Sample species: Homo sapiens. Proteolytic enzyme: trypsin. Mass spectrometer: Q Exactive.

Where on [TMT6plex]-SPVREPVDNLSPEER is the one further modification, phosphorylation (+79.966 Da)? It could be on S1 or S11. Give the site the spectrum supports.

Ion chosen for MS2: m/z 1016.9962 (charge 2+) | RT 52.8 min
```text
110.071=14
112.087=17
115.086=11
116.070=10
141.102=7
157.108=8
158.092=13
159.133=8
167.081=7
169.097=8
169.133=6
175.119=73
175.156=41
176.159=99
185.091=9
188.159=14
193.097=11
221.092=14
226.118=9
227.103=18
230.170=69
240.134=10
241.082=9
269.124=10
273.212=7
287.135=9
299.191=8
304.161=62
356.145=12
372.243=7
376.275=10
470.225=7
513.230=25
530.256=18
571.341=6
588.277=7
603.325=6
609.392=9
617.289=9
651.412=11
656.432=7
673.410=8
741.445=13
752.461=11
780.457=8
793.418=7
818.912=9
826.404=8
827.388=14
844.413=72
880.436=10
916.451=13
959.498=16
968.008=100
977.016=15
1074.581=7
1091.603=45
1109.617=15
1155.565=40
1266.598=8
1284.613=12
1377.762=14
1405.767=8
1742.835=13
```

The site of modification is S1; the peptide is [TMT6plex]-S[Phospho]PVREPVDNLSPEER. A fit to y7 at 844.413, y10 at 1155.565 and y11 at 1284.613 is obtained with S1 and not with S11.

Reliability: 99%
Peak labels: {"112.087": "R-NH3 immonium", "157.108": "y1-H2O", "158.092": "y1-NH3", "167.081": "SP-H2O internal", "175.119": "y1", "185.091": "SP internal", "227.103": "EP internal", "230.170": "cleaved tag", "287.135": "y2-NH3", "304.161": "y2", "356.145": "PEE internal", "513.230": "y4-NH3", "530.256": "y4", "603.325": "b9-H3PO4^2", "617.289": "y5", "651.412": "b4-H3PO4", "780.457": "b5-H3PO4", "818.912": "y14^2", "826.404": "y7-H2O", "827.388": "y7-NH3", "844.413": "y7", "968.008": "parent-H3PO4^2", "1091.603": "b8-H3PO4", "1155.565": "y10", "1266.598": "y11-H2O", "1284.613": "y11", "1405.767": "b11-H3PO4"}